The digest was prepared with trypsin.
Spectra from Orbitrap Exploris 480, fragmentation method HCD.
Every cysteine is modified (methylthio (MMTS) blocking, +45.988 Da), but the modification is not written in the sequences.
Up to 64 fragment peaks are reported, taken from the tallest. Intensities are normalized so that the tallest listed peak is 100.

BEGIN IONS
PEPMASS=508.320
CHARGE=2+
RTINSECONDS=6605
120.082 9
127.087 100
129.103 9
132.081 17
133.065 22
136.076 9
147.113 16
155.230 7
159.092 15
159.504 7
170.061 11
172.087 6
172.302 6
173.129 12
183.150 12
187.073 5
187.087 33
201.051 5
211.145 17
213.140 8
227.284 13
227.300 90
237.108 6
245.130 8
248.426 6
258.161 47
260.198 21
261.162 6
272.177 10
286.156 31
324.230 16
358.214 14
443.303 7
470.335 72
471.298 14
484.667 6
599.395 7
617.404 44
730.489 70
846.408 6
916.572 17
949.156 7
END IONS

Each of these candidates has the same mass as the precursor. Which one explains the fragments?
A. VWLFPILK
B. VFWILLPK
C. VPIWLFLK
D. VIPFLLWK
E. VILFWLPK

A, VWLFPILK.

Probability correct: 0.99
Matched peaks: imm. F at 120.082, y1-H2O+ at 129.103, y1+ at 147.113, imm. W at 159.092, internal-PI-CO at 183.150, internal-PI at 211.145, internal-FP at 245.130, a2+ at 258.161, y2+ at 260.198, internal-LF at 261.162, b2+ at 286.156, internal-PIL at 324.230, internal-LFP at 358.214, y4+ at 470.335, internal-LFPI at 471.298, y5+ at 617.404, y6+ at 730.489, y7+ at 916.572